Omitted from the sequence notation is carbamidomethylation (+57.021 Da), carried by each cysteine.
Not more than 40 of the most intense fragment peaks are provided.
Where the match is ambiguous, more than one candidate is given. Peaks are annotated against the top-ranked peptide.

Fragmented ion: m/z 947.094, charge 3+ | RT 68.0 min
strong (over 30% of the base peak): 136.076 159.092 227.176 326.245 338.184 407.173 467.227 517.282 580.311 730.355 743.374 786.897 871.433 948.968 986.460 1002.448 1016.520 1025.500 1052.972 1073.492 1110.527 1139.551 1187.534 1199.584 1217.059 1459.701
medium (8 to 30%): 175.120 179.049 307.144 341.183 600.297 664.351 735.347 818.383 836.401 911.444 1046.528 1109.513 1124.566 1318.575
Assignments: [(175.12, "y(1)"), (338.18, "y(2)"), (467.23, "y(3)"), (580.31, "y(4)"), (743.37, "y(5)"), (871.43, "y(6)"), (986.46, "y(7)"), (1073.49, "y(8)"), (1187.53, "y(9)"), (1318.58, "y(10)"), (1002.45, "y(16)++"), (1052.97, "y(17)++"), (1109.51, "y(18)++"), (1217.06, "y(20)++"), (407.17, "b(3)"), (735.35, "b(6)"), (836.40, "b(7)"), (818.38, "b(7)-H2O"), (341.18, "internal-PDK"), (136.08, "Imm-Y"), (159.09, "Imm-W")]
Proposed peptides: {"YGWSQLTPDKVDMMNSDQYIEYR": "very strong"}
Modifications: none
Elemental formula: C125H183N31O41S2
Theoretical neutral mass: 2838.2629 Da
Backbone bonds with an ion: 14 of 22
Order not fixed by the main ion series: Y1-W3, S4-Q5, P8-M13

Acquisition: Recorded for this sample: organism: mouse cecal microbiota; treatment: 100% U-13C glucose labelling; medium: deoxygenated M9 medium with 0.3 g/L sodium thioglycolate; setting: anaerobic incubation. Proteolysis was carried out with trypsin. The instrument was Orbitrap Fusion Lumos, and the fragmentation method was HCD.